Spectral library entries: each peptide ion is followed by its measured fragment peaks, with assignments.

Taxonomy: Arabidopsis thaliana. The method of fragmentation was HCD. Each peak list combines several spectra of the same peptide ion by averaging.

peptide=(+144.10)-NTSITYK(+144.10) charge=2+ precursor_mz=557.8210
291.216; I=100 = y1
145.109; I=68 = cleaved tag
454.279; I=57 = y2
445.782; I=53
555.327; I=38 = y3
259.152; I=26 = b1
429.222; I=15 = b3-H2O
420.259; I=13
447.237; I=11 = b3
231.158; I=11 = a1
216.098; I=11
385.196; I=10
228.184; I=10
970.544; I=10
402.248; I=9
285.121; I=9
668.412; I=9 = y4
246.194; I=8
101.088; I=8
542.307; I=7 = b4-H2O
688.365; I=7
704.799; I=7
162.136; I=7
454.769; I=6
680.364; I=6
301.200; I=6
643.356; I=6 = b5-H2O
578.180; I=6
175.118; I=6
696.518; I=6
755.440; I=5 = y5
246.159; I=5
360.199; I=5 = b2
136.076; I=5 = imm(Y)
403.206; I=5
237.123; I=5
764.430; I=5
267.109; I=5
419.235; I=4 = a3
636.233; I=4
218.164; I=4
284.159; I=4
856.490; I=4 = y6
383.206; I=4
692.406; I=4
411.208; I=4
374.252; I=4
537.325; I=4
684.919; I=3
388.263; I=3
713.241; I=3
489.284; I=3
129.103; I=3
1070.725; I=3
375.207; I=3
238.318; I=3
332.206; I=3 = a2
888.120; I=3
321.908; I=3
841.374; I=3
370.491; I=3
104.111; I=3
145.280; I=3
677.817; I=3
Assignment confidence: 99%

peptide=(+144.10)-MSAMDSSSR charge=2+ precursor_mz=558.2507
348.238; I=100
436.216; I=72 = y4
145.109; I=52 = cleaved tag
282.146; I=47
175.119; I=46 = y1
168.077; I=46
186.087; I=38
158.093; I=36 = y1-NH3
971.396; I=33
199.108; I=28
227.103; I=28
299.172; I=27
840.352; I=23 = y8
291.216; I=22
574.298; I=20
463.264; I=20
817.417; I=19
236.140; I=18
245.125; I=17 = y2-NH3
444.268; I=15
169.061; I=13
720.365; I=12
591.324; I=12
418.205; I=11 = y4-H2O
702.357; I=11
680.287; I=10 = b5
281.161; I=9
140.082; I=9
276.150; I=9 = b1
272.105; I=8 = internal-SAM-H2O
141.066; I=7
248.155; I=7 = a1
573.307; I=7
363.181; I=7 = b2
953.379; I=6
551.242; I=6 = y5
247.076; I=6
753.326; I=6 = y7
682.286; I=6 = y6
129.066; I=6
289.215; I=5
301.199; I=5
262.151; I=5 = y2
355.161; I=5
818.410; I=5
406.234; I=5
332.156; I=5 = y3-NH3
130.061; I=4
409.213; I=4
244.093; I=4
822.349; I=4 = y8-H2O
202.127; I=4
228.183; I=4
416.208; I=4 = b3-H2O
405.148; I=4 = internal-SAMD
143.109; I=4
470.187; I=4
565.260; I=4 = b4
345.170; I=3 = b2-H2O
157.109; I=3 = y1-H2O
290.117; I=3 = internal-SAM
175.072; I=3
226.084; I=3
157.061; I=3
Assignment confidence: 99%

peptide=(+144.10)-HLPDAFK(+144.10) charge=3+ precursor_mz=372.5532
291.215; I=100 = y1
438.284; I=36 = y2
282.168; I=32 = b1
395.253; I=31 = b2
213.087; I=31 = internal-PD
145.109; I=29 = cleaved tag
179.064; I=26
509.321; I=18 = y3
444.580; I=18
216.123; I=12
238.119; I=10
246.193; I=10
624.351; I=8 = y4
110.071; I=8 = imm(H)
184.133; I=7
185.093; I=7 = internal-PD-CO
123.117; I=7
362.253; I=7
607.334; I=6 = b4
304.170; I=6 = b4^2
104.111; I=6
411.213; I=6
301.201; I=6
175.119; I=5
282.210; I=5
688.596; I=5
202.107; I=5
705.035; I=5
228.183; I=5
254.174; I=5 = a1
696.736; I=4
101.088; I=4
191.118; I=4
199.181; I=4
182.073; I=4
416.227; I=3
636.403; I=3
280.178; I=3
141.102; I=3
284.186; I=3
680.596; I=3
227.139; I=3
445.804; I=3
163.118; I=3
230.199; I=3
316.684; I=3
173.128; I=3
159.066; I=3
684.568; I=3
284.125; I=2 = internal-PDA
577.377; I=2
444.258; I=2
274.194; I=2
692.653; I=2
420.258; I=2
389.260; I=2
1068.272; I=2
326.171; I=2 = internal-LPD
659.011; I=2
274.153; I=2
367.262; I=2 = a2
167.081; I=2
158.092; I=2
1041.032; I=2
Assignment confidence: 99%

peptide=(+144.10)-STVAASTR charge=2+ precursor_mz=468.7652
792.420; I=100
175.119; I=68 = y1
145.109; I=49 = cleaved tag
505.272; I=37 = y5
158.092; I=35 = y1-NH3
705.388; I=34 = y7
503.294; I=29 = b4
232.141; I=28 = b1
204.146; I=26 = a1
432.256; I=24 = b3
333.189; I=24 = b2
604.340; I=21 = y6
259.140; I=21 = y2-NH3
291.215; I=20
270.144; I=20
346.172; I=16 = y3-NH3
388.234; I=16
404.262; I=16 = a3
434.236; I=14 = y4
774.410; I=13
748.393; I=12
189.087; I=11 = internal-ST
315.179; I=11 = b2-H2O
173.128; I=10 = internal-TV-CO
417.208; I=10 = y4-NH3
359.193; I=10
360.235; I=9
143.081; I=9 = internal-AA
276.167; I=8 = y2
328.161; I=8
661.362; I=7 = b6
171.076; I=7 = internal-ST-H2O
363.199; I=7 = y3
313.150; I=7
241.129; I=7
288.155; I=7
341.182; I=7
488.245; I=6 = y5-NH3
272.160; I=6 = internal-TVA
201.123; I=6 = internal-TV
144.077; I=6
414.247; I=6 = b3-H2O
163.119; I=6
756.403; I=6
643.355; I=6 = b6-H2O
412.217; I=6
101.087; I=5
394.207; I=5
310.151; I=5
305.195; I=5 = a2
171.113; I=5 = internal-VA
161.092; I=5 = internal-ST-CO
242.113; I=5
242.148; I=4 = internal-VAA
762.410; I=4 = b7
214.128; I=4
295.140; I=4
389.269; I=4
224.103; I=4
687.383; I=4 = y7-H2O
289.162; I=4
216.136; I=3
230.114; I=3 = internal-AAS
Assignment confidence: 99%

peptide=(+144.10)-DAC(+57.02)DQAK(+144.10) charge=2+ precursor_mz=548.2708
291.216; I=100 = y1
260.137; I=80 = b1
362.253; I=67 = y2
473.284; I=56 = y3-NH3
188.151; I=54
606.232; I=52 = b4
145.109; I=27 = cleaved tag
490.312; I=22 = y3
951.436; I=20
472.301; I=19 = y3-H2O
463.209; I=19 = a3
331.174; I=19 = b2
836.404; I=17 = y6
400.195; I=17
734.293; I=16 = b5
491.205; I=13 = b3
605.338; I=12 = y4
623.259; I=11
303.178; I=10
246.195; I=9
765.364; I=9 = y5
374.180; I=9 = y5-H2O^2
228.183; I=9
276.065; I=8 = internal-C(+57.02)D
133.043; I=7 = imm(C(cam))
347.101; I=6 = internal-AC(+57.02)D
101.088; I=5
515.224; I=5
934.429; I=5
404.125; I=5 = internal-C(+57.02)DQ
244.094; I=5 = internal-DQ
735.276; I=4
445.742; I=4
364.131; I=4
805.320; I=4
293.090; I=4
175.121; I=3
348.203; I=3
301.201; I=3
232.077; I=3 = internal-AC(+57.02)
187.072; I=3
330.189; I=3
462.136; I=3
256.095; I=2
372.238; I=2
371.119; I=2
457.219; I=2
706.291; I=2 = a5
329.179; I=2
313.163; I=2 = b2-H2O
259.147; I=2
725.812; I=2
588.222; I=2 = b4-H2O
129.493; I=2
1007.597; I=2
442.213; I=2
517.307; I=2
168.797; I=2
102.385; I=2
418.638; I=2
103.933; I=2
691.756; I=2
107.969; I=2
166.373; I=1
Assignment confidence: 99%